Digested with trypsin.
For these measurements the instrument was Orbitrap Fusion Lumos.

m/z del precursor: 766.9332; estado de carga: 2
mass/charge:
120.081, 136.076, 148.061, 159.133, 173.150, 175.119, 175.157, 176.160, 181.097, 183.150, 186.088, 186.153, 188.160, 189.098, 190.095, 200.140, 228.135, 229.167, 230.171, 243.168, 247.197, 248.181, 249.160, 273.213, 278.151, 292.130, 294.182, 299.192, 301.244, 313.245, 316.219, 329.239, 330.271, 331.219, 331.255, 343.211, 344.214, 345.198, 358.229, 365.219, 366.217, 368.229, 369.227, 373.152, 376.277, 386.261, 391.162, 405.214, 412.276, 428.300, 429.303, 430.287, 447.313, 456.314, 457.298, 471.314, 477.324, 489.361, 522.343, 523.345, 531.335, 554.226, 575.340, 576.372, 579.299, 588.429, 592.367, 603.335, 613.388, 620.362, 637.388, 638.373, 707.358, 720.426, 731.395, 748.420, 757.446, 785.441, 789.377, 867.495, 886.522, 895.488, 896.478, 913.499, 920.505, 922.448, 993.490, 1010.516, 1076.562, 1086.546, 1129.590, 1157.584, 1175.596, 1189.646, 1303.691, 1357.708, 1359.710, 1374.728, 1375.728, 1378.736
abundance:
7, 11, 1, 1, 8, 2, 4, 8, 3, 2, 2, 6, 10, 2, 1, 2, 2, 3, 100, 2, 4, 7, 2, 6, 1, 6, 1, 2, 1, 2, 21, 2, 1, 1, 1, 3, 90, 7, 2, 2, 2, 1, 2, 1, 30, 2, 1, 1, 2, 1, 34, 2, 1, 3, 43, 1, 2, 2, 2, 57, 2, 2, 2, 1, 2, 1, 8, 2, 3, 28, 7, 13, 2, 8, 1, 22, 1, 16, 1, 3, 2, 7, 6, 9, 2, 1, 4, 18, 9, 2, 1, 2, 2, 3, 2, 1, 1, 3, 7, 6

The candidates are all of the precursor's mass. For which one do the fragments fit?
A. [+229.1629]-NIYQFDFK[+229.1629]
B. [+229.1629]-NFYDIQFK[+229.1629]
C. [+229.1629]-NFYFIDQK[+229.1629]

The answer is A. Matches (b and y ions) = 14 for A, 6 for B and 4 for C.

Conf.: 99%
Peak annotations:
mz,ion
120.081,imm F
136.076,imm Y
230.171,cleaved tag
292.130,internal-YQ
316.219,a1
344.214,b1
376.277,y1
391.162,internal-QFD
405.214,internal-IYQ
429.303,a2
457.298,b2
523.345,y2
554.226,internal-YQFD
592.367,a3
603.335,b3-NH3
620.362,b3
638.373,y3
720.426,a4
731.395,b4-NH3
748.420,b4
785.441,y4
867.495,a5
895.488,b5
896.478,y5-NH3
913.499,y5
993.490,b6-NH3
1010.516,b6
1076.562,y6
1129.590,a7
1157.584,b7
1189.646,y7